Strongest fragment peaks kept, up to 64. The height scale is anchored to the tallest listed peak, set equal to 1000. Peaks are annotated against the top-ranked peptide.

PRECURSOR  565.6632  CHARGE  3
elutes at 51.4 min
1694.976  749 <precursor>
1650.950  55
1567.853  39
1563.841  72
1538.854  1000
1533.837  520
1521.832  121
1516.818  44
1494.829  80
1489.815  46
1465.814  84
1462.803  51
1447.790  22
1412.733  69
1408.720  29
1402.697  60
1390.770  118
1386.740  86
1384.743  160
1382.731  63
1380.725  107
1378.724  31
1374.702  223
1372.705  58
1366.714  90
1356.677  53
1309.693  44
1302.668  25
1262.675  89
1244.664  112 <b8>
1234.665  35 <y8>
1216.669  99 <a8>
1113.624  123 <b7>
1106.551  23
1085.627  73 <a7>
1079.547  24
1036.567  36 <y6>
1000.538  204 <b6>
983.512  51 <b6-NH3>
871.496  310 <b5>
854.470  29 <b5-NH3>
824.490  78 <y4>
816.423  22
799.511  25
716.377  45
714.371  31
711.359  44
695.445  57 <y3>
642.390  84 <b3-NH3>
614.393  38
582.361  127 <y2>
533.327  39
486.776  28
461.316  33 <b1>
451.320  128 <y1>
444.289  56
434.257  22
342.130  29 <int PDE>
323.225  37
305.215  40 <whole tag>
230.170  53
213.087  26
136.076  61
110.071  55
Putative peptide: [TMTpro]-RPTPDELMK[TMTpro]
Confidence: confident, 99%
Modifications: a TMTpro tag on the N-terminus and a TMTpro tag on K9
Chemical formula: C62[13C]14H129N15[15N]4O21S
Monoisotopic mass: 1693.9682 Da
Error: -0.3 ppm
Share of listed intensity explained: 37%
Cleavages seen: 6 of 8

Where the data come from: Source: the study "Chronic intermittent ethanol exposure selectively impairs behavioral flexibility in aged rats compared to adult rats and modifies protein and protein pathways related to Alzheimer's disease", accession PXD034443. The biological material was derived from Rattus norvegicus. The sample: material: hippocampus; time: young adult (8 weeks old at start); tmt mix: ethanol gavage and water gavage rats; fraction: 2. Digestion protease: trypsin. Mass spectrometer used: Q Exactive HF.